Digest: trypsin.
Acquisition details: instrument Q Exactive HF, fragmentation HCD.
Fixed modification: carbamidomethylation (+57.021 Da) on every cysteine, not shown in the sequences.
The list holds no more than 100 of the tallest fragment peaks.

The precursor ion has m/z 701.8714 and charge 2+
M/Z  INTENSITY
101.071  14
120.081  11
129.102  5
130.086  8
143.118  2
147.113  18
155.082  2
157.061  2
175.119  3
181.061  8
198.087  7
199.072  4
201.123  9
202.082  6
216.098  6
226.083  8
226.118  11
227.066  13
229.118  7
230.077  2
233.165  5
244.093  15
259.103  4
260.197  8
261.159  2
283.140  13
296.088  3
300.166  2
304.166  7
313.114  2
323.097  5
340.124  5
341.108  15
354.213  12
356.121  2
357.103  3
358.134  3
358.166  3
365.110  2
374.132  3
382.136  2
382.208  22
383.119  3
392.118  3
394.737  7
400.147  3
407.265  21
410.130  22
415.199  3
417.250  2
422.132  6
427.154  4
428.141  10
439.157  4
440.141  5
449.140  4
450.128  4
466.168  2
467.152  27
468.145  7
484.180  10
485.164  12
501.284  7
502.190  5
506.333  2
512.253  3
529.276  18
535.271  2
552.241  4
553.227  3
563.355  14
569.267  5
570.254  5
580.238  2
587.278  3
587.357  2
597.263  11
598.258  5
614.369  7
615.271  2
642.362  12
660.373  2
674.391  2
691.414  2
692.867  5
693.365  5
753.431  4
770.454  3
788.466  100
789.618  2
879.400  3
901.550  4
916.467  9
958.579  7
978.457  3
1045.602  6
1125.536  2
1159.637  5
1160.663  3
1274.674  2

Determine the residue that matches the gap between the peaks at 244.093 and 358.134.
Taking the difference yields 114.041, in agreement with asparagine (N), residue mass 114.043.

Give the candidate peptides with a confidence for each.
QDNSGIPQGVFIK, 0.99

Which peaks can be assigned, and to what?
788.466 (y_7) | 382.208 (int(PQGV)) | 407.265 (y_3) | 529.276 (int(PQGVF)) | 147.113 (y_1) | 341.108 (b_3-NH3) | 244.093 (b_2) | 563.355 (y_5) | 101.071 (a_1) | 227.066 (b_2-NH3) | 283.140 (int(PQG)) | 642.362 (int(PQGVFI)) | 485.164 (b_5-NH3) | 226.118 (int(PQ)) | 597.263 (b_6-H2O) | 120.081 (imm(F)) | 428.141 (b_4-NH3) | 484.180 (b_5-H2O) | 130.086 (y_1-NH3) | 226.083 (b_2-H2O) | 260.197 (y_2) | 394.737 (y_7(2+)) | 958.579 (y_9) | 304.166 (int(GVF)) | 202.082 (int(NS)) | 1045.602 (y_10) | 216.098 (a_2) | 693.365 (precursor-H2O(2+) 13C) | 129.102 (y_1-H2O) | 692.867 (precursor-H2O(2+)) | 233.165 (int(FI-CO)) | 502.190 (b_5) | 340.124 (b_3-H2O) | 1159.637 (y_11) | 901.550 (y_8) | 259.103 (int(NSG)) | 427.154 (b_4-H2O) | 879.400 (b_9-H2O) | 358.134 (b_3) | 978.457 (b_10-H2O) | 374.132 (int(DNSG)) | 587.278 (a_6) | 506.333 (y_4) | 674.391 (y_6-NH3) | 1125.536 (b_11-H2O) | 230.077 (int(DN)) | 691.414 (y_6) | 1274.674 (y_12) | 615.271 (b_6) | 417.250 (int(GVFI)) | 261.159 (int(FI))

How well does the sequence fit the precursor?
With a calculated m/z of 701.8699, the error comes to +2.2 ppm.

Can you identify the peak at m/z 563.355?
The peak at m/z 563.355 belongs to y_5, i.e. the last 5 residues (GVFIK), charge 1+.

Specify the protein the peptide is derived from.
RIB72 protein (CHLRE_02g091700v5, Q8LKK4), residues 137 to 149.

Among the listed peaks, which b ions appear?
b2, b3, b5 and b6.